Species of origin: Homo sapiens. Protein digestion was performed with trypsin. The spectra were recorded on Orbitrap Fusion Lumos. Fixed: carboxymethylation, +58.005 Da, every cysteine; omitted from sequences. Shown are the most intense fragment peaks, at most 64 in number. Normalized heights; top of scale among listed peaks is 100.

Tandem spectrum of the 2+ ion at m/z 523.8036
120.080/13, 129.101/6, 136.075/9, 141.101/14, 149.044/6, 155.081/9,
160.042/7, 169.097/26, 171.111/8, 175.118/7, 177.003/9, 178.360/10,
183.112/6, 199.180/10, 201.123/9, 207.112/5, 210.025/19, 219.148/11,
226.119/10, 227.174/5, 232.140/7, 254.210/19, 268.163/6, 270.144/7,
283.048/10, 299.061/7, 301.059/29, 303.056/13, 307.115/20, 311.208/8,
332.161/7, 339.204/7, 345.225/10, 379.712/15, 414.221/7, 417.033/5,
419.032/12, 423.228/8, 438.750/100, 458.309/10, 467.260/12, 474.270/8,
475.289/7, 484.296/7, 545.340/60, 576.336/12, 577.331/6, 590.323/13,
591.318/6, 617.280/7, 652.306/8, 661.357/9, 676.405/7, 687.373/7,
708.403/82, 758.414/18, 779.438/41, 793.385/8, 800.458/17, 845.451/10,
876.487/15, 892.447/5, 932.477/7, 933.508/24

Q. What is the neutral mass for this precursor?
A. Using (m/z − 1.00728) × 2, the mass is 1045.593 Da.

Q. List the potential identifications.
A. LGPAYSILGR
Conf.: firm

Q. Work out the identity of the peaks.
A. 175.118 is y1 | 232.140 is y2 | 345.225 is y3 | 458.309 is y4 | 545.340 is y5 | 708.403 is y6 | 779.438 is y7 | 876.487 is y8 | 438.750 is y8^2 | 933.508 is y9 | 467.260 is y9^2 | 171.111 is b2 | 268.163 is b3 | 339.204 is b4 | 311.208 is a4 | 141.101 is internal PA-CO | 155.081 is internal GP | 169.097 is internal PA | 183.112 is internal SI-H2O | 199.180 is internal IL-CO | 201.123 is internal SI | 226.119 is internal GPA | 227.174 is internal IL | 332.161 is internal PAY | 136.075 is imm. Y

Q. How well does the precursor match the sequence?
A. The calculated value is m/z 523.8033, and the resulting error is +0.6 ppm.